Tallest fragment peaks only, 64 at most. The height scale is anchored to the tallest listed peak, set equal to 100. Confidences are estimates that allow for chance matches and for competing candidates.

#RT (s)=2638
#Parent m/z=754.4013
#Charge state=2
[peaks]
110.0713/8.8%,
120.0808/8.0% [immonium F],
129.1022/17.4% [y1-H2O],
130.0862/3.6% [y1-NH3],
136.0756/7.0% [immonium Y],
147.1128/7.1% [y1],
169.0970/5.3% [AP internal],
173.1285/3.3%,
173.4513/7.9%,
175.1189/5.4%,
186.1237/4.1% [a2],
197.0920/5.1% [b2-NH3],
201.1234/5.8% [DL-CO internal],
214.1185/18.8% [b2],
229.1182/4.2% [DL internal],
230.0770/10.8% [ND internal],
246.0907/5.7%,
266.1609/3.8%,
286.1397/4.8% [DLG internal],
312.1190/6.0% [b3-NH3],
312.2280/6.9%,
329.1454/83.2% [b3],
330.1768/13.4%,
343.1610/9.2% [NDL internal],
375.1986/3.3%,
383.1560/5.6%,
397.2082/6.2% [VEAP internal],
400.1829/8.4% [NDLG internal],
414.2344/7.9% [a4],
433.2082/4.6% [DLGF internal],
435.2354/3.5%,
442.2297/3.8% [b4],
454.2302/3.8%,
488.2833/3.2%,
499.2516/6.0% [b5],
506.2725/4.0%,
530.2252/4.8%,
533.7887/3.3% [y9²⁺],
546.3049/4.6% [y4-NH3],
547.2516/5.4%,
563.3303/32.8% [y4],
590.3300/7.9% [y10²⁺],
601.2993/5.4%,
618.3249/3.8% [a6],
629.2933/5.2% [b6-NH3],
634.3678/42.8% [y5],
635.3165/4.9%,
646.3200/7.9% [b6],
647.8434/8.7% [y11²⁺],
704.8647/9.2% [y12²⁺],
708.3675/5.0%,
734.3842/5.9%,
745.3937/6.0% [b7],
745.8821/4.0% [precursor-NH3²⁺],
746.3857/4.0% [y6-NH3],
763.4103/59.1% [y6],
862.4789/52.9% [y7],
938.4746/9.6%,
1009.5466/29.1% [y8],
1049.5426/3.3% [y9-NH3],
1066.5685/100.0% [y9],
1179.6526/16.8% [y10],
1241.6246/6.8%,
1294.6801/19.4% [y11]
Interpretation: VNDLGFVEAPYRK (confidence 0.99)
Error: +3.3 ppm
Explained intensity: 84%
Bonds covered: 10 of 12
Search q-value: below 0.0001
Neutral mass: 1506.788 Da
Stretches of unproven order: P10-R12

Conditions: The study covers Sulfurospirillum multivorans and Sulfurospirillum cavolei NBRC 109482. Experimental condition: material: cells; extract: crude extract, short SDS gel cleanup. Proteins were proteolysed with trypsin. Precursors were fragmented using HCD; instrument: Orbitrap Fusion.